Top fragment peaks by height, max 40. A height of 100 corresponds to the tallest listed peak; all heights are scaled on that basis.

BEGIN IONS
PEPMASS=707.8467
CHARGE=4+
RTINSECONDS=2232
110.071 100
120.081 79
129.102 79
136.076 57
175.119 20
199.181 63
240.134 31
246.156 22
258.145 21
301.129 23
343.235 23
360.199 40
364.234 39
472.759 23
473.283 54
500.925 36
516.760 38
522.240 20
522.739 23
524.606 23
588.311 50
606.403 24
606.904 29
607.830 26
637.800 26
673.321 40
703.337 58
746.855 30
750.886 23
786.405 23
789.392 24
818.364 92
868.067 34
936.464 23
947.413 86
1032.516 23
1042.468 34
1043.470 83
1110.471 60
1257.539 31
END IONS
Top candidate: LIHYDFFKIGEHAFYEDDDLNAR (confidence 0.90)
Modified residues: none
Error: +11.8 ppm
Matched intensity: 65%
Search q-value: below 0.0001
From protein: Glycoside hydrolase family 57 (Amuc_1868, B2UN71)
Species: Akkermansia muciniphila
Fragment matches:
110.071 → immonium H
818.364 → y7
947.413 → y8
120.081 → immonium F
199.181 → a2
1110.471 → y9
703.337 → y6
136.076 → immonium Y
473.283 → y4
588.311 → y5
360.199 → y3
364.234 → b3
500.925 → b12^3
868.067 → y21^3
1257.539 → y10
789.392 → b6
524.606 → b13^3
786.405 → b13^2
936.464 → b7
750.886 → b12^2
301.129 → HY internal
246.156 → y2
175.119 → y1

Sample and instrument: This one is from Akkermansia muciniphila ATCC BAA-835. The sample: strain: MucT (ATCC BAA-835); material: cells; medium: basal medium; treatment: vehicle control; time: 12 h. Enzyme: trypsin. Spectra were recorded on Orbitrap Exploris 480 using HCD fragmentation.